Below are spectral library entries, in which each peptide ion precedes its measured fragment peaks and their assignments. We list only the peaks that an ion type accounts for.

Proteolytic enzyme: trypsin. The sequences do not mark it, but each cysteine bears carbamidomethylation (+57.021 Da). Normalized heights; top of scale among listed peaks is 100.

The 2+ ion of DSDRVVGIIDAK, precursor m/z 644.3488
101.107 2 immonium K
129.102 62 y1-H2O
130.086 27 y1-NH3
143.118 2 internal GI-CO
147.113 55 y1
159.076 1 internal DA-CO
171.112 1 internal GI
175.071 1 a2
187.071 1 internal DA
200.139 16 y2-H2O
201.123 5 y2-NH3
203.065 1 b2
218.150 100 y2
229.118 7 internal ID
315.166 1 y3-H2O
333.176 26 y3
399.224 2 internal GIID
446.262 9 y4
457.168 2 b4-NH3
474.193 4 b4
545.264 2 a5
556.230 2 b5-NH3
573.262 1 b5
586.837 1 y11++
616.363 7 y6
672.331 10 b6
715.432 2 y7
729.351 17 b7
814.435 10 a8
842.434 37 b8
955.521 22 b9
1070.546 77 b10
1141.583 15 b11
ID confidence: confident